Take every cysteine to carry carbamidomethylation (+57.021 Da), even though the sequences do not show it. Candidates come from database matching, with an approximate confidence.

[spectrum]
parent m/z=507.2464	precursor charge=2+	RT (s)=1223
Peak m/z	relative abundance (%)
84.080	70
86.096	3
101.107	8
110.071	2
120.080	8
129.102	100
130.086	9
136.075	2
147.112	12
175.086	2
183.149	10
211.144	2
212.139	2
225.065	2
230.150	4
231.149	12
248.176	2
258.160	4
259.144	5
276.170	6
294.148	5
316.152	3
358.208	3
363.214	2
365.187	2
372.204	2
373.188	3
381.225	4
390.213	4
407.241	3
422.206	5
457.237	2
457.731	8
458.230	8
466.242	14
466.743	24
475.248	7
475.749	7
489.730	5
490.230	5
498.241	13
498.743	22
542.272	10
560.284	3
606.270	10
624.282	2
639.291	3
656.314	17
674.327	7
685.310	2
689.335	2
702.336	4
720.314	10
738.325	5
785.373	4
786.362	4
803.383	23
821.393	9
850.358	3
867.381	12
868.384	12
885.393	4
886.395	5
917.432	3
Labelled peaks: [(147.112, "y(1) +K"), (294.148, "y(2) +M(ox)"), (365.187, "y(3) +A"), (422.206, "y(4) +G"), (624.282, "y(5) +W(ox)"), (738.325, "y(6) +N"), (885.393, "y(7) +F"), (276.170, "b(2) +KF"), (390.213, "b(3) +N"), (867.381, "b(7)"), (129.102, "y(1)-H2O"), (130.086, "y(1)-NH3"), (230.150, "y(2)-CH4SO"), (358.208, "y(4)-CH4SO"), (560.284, "y(5)-CH4SO"), (674.327, "y(6)-CH4SO"), (821.393, "y(7)-CH4SO"), (258.160, "b(2)-H2O"), (259.144, "b(2)-NH3"), (372.204, "b(3)-H2O"), (373.188, "b(3)-NH3"), (316.152, "b(5)-H2O^2"), (702.336, "b(6)-H2O"), (803.383, "b(7)-CH4SO"), (850.358, "b(7)-NH3"), (101.107, "a(1)"), (248.176, "a(2)"), (475.248, "precursor-CH4SO^2"), (498.241, "precursor-H2O^2"), (84.080, "imm K-NH3"), (120.080, "imm F"), (475.749, "precursor-CH4SO^2 13C"), (868.384, "b(7) 13C")]
Peptide call: KFNW(ox)GAM(ox)K
Conf.: 90%
Intensity explained: 64%
Bonds covered: 7 of 7
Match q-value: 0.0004

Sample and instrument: Derived from Prevotella intermedia ATCC 25611 = DSM 20706. Protease: trypsin. MS/MS acquired on Orbitrap Fusion Lumos.